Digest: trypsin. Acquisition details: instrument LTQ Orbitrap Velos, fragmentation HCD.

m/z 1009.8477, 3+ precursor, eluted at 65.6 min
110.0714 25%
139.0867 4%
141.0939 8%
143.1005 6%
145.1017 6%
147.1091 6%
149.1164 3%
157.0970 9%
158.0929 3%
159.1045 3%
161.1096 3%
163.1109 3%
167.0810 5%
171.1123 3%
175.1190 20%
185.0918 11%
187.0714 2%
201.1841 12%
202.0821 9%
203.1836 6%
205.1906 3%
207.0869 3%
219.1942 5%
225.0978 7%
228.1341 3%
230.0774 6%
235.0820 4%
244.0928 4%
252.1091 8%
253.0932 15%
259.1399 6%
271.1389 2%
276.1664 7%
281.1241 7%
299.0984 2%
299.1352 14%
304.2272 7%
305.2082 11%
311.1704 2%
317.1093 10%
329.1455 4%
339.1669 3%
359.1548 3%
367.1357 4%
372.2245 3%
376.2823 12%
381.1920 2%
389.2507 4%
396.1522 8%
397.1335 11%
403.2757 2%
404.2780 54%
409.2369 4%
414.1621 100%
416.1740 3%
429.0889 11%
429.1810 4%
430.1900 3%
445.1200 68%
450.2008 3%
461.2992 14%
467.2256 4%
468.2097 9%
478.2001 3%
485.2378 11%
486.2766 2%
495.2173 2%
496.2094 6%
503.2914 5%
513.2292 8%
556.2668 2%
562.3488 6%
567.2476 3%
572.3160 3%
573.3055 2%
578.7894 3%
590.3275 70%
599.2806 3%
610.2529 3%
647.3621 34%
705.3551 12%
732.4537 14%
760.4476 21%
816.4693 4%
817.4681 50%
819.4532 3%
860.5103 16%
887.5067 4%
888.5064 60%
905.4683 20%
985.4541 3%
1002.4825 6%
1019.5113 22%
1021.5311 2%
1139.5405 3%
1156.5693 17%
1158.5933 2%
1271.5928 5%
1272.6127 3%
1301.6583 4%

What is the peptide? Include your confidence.
[iTRAQ8plex]-VGEGLGAPSNDVISGVDHNSLDSNLTR
Match probability: 0.99

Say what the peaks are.
175.12	y1
276.17	y2
389.25	y3
503.29	y4
705.36	y6
905.47	y8
1019.51	y9
1156.57	y10
578.79	y10++
1271.59	y11
404.28	b1
461.30	b2
647.36	b4
760.45	b5
817.47	b6
888.51	b7
1301.66	b11
158.09	y1-NH3
259.14	y2-NH3
372.22	y3-NH3
573.31	y5-NH3
1002.48	y9-NH3
1139.54	y10-NH3
376.28	a1
562.35	a3
732.45	a5
860.51	a7
157.10	GV internal
167.08	PS-H2O internal
171.11	GL internal
185.09	PS internal
187.07	GE internal
202.08	SN internal
225.10	DH-CO internal
228.13	NL internal
230.08	ND internal
244.09	GEG internal
252.11	HN internal
253.09	DH internal
281.12	PSN-H2O internal
299.10	SND-H2O internal
299.14	PSN internal
317.11	SND internal
329.15	NDV internal
359.15	SGVD internal
367.14	DHN internal
414.16	PSND internal
416.17	SNDV internal
430.19	NSLD internal
513.23	PSNDV internal
110.07	imm(H)
305.21	cleaved tag
1272.61	y11 isotope

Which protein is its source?
Proline rich 12 (Prr12, A0A0G2K5M6, Rattus norvegicus), residues 1228 to 1254; the same sequence is also encoded elsewhere (other genes: 1).